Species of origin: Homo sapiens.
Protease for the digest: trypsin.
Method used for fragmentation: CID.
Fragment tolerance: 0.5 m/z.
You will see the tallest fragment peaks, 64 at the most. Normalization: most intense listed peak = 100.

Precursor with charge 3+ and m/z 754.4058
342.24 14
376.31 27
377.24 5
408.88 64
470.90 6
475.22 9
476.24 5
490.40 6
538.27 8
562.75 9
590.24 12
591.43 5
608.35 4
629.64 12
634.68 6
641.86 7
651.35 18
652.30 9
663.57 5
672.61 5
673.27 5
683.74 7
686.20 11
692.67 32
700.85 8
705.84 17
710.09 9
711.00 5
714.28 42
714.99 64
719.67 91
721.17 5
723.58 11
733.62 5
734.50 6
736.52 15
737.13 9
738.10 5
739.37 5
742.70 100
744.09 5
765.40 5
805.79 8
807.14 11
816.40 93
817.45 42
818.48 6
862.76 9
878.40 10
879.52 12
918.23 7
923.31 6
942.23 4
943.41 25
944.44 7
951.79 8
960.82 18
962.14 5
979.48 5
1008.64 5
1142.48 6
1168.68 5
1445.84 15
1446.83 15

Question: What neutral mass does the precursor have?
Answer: A neutral mass of 2260.196 Da follows from (m/z − 1.00728) × 3.

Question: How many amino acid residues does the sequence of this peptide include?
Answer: Residues: 18.

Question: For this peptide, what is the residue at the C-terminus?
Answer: Residue: lysine (K).

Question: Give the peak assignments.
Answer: [(342.24, "b3"), (376.31, "y1"), (377.24, "y1 iso1"), (408.88, "y5^2"), (475.22, "y2"), (490.40, "b9^2"), (538.27, "b5"), (562.75, "b10-H2O^2"), (590.24, "y3"), (591.43, "y3 iso1"), (629.64, "b11^2"), (641.86, "y9^2"), (651.35, "b6"), (652.30, "b6 iso1"), (692.67, "y10^2"), (714.28, "b13-H2O^2"), (719.67, "y4"), (723.58, "b13^2"), (765.40, "b7"), (805.79, "y12^2"), (816.40, "y5"), (817.45, "y5 iso1"), (862.76, "y13^2"), (878.40, "b8"), (943.41, "b17^2"), (960.82, "y15^2"), (979.48, "b9"), (1142.48, "b10"), (1445.84, "b13"), (1446.83, "b13 iso1")]

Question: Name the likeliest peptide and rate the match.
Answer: QNVPVINITYDSTPEDVK[+229.1629]
Chance of being right: 0.99

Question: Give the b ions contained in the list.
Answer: b3, b5, b6, b7, b8, b9, b10, b11, b13 and b17.

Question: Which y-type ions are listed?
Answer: y1, y2, y3, y4, y5, y9, y10, y12, y13 and y15.